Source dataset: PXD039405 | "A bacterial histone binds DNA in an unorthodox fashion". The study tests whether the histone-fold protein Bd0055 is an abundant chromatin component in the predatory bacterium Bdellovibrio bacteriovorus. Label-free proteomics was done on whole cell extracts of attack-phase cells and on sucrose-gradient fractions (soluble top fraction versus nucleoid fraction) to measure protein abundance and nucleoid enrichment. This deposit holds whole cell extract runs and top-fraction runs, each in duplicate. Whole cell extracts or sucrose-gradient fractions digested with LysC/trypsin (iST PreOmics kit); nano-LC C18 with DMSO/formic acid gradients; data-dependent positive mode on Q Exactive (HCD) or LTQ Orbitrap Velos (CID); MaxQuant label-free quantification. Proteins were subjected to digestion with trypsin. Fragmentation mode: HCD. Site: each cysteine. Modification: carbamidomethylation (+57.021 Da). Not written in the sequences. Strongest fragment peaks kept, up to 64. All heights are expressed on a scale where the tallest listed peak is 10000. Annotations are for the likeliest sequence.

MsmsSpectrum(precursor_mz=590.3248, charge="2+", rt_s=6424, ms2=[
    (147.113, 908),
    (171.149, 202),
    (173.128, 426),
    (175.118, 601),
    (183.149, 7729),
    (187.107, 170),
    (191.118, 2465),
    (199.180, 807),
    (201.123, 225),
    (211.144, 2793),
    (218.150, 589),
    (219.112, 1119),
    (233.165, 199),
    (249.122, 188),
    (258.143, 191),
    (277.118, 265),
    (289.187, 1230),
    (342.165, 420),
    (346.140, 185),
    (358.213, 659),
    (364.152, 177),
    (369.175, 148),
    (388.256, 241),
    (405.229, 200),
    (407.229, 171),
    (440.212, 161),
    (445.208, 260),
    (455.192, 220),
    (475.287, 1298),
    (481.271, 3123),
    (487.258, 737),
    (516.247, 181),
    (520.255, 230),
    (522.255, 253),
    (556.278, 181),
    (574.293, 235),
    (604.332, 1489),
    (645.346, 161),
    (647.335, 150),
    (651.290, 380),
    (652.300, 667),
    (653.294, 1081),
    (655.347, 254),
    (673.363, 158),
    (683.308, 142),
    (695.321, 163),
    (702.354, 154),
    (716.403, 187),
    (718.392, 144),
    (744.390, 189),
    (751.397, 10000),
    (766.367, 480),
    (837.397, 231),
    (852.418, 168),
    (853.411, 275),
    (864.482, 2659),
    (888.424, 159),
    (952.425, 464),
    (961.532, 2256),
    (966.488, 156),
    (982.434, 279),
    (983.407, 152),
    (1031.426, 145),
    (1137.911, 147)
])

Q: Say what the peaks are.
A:
147.113,y1 +K
218.150,y2 +A
289.187,y3 +A
388.256,y4 +V
475.287,y5 +S
604.332,y6 +E
751.397,y7 +F
864.482,y8 +I
961.532,y9 +P
481.271,y9(2+)
219.112,b2 +FA
201.123,y2-NH3
191.118,a2
183.149,int(PI-CO)
187.107,int(SV)
211.144,int(PI)
249.122,int(FE-CO)
258.143,int(SVA)
277.118,int(FE)
346.140,int(FES-H2O)
358.213,int(PIF)
364.152,int(FES)
487.258,int(PIFE)

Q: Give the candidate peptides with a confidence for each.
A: FAPIFESVAAK (confidence 99%)

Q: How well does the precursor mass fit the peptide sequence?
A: A theoretical m/z of 590.3241 puts the error at +1.3 ppm.